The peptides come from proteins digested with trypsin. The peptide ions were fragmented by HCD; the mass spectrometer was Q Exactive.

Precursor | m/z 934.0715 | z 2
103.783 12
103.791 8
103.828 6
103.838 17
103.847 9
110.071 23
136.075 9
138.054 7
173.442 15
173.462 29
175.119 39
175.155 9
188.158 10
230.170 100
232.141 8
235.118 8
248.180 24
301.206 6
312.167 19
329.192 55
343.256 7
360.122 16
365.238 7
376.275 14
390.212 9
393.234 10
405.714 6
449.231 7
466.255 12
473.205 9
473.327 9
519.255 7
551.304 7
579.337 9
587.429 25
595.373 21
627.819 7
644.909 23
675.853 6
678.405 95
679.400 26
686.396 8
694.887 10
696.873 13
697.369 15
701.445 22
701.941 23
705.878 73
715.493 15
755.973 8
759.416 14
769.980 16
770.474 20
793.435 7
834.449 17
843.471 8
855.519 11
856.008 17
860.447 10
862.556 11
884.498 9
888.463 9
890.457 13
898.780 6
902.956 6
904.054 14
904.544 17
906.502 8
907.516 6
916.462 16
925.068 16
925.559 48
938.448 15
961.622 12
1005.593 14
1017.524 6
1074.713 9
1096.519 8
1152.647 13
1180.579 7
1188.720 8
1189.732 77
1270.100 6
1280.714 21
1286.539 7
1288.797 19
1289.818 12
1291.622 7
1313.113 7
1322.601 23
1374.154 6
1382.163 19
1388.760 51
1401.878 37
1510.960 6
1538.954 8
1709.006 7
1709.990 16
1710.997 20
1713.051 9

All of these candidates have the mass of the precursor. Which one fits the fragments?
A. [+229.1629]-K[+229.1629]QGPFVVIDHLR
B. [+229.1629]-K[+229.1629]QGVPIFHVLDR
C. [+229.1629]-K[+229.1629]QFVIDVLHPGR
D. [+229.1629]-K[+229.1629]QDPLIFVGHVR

Best fit: C
b and y ions matched: 5 for A, 5 for B, 24 for C and 5 for D.

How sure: very strong
Annotation:
y1 175.119
y2 232.141
y3 329.192
y4 466.255
y5 579.337
y6 678.405
y7 793.435
y8 906.502
y9 1005.593
y10 1152.647
y11 1280.714
b1 587.429
b2 715.493
b3 862.556
b4 961.622
b5 1074.713
b6 1189.732
b6^2 595.373
b7 1288.797
b7^2 644.909
b8 1401.878
b8^2 701.445
b9 1538.954
b9^2 769.980
y3-17 312.167
y4-17 449.231
a9 1510.960
parent-18^2 925.068
parent-17^2 925.559
HP internal 235.118
immonium H 110.071
cleaved tag 230.170
b8^2 M+1 701.941
b9^2 M+1 770.474